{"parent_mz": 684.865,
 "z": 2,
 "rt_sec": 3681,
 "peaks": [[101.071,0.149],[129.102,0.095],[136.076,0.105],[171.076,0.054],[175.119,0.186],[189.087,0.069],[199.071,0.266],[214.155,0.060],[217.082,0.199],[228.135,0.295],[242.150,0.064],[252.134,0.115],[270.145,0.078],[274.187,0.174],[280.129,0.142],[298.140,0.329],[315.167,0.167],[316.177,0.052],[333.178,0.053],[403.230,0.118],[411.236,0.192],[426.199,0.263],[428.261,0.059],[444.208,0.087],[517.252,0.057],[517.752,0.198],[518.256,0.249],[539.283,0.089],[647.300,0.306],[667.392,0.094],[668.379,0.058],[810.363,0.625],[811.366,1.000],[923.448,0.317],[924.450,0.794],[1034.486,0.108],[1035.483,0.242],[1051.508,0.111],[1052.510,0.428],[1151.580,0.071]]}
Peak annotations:
  129.102 y1-H2O
Best match: KGDTFTVVC[Carbamidomethyl]TIK
Assignment confidence: 0.60
Not ruled out: SSSYATRKAIER (0.10)
The fragments do not clearly separate these candidates.
Likely co-fragmented peptide: ESVQLYEDEVR/2 at m/z 683.83, with y1 175.119, b2 217.082, y2 274.187, y3 403.230, b4 444.208, y4 518.256, y5 647.300, y6 810.363, y7 923.448, y8 1051.508

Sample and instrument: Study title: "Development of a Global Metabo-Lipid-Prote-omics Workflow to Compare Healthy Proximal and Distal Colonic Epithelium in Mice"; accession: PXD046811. Taxonomy: Mus musculus. Sample details: genotype: wild type; health: healthy. Digestion was done with trypsin. The instrument was Q Exactive HF-X, and the fragmentation method was HCD.